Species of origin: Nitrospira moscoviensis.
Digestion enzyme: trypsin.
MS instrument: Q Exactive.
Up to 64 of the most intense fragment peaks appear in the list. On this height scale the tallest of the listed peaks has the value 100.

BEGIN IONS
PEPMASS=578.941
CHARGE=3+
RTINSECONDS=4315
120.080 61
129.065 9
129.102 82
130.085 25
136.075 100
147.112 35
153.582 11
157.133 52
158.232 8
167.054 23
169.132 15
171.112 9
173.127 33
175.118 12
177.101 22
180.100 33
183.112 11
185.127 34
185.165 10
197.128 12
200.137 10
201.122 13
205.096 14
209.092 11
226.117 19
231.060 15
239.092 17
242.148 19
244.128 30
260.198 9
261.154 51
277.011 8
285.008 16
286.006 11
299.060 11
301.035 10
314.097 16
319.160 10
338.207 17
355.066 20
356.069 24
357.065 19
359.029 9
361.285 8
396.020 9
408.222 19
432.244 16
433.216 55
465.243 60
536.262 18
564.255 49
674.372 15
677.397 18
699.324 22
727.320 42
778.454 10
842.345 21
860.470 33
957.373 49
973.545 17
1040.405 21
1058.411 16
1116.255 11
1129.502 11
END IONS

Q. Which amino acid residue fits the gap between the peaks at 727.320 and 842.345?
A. gap=115.025; residue=asparagine (N) with deamidation; residue mass=115.027

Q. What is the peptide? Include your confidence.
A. RFEMYN[Deamidated]DTVLGFNK - 99%

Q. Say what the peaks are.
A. 147.112 = y1 | 261.154 = y2 | 408.222 = y3 | 465.243 = y4 | 677.397 = y6 | 433.216 = b3 | 564.255 = b4 | 727.320 = b5 | 842.345 = b6 | 957.373 = b7 | 1058.411 = b8 | 129.102 = y1-H2O | 130.085 = y1-NH3 | 244.128 = y2-NH3 | 1040.405 = b8-H2O | 536.262 = a4 | 699.324 = a5 | 171.112 = int. LG | 173.127 = int. TV-CO | 177.101 = int. GF-CO | 183.112 = int. TV-H2O | 201.122 = int. TV | 205.096 = int. GF | 231.060 = int. N[Deamidated]D | 120.080 = immonium F | 136.075 = immonium Y

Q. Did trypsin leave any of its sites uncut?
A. The count is 1, after R1.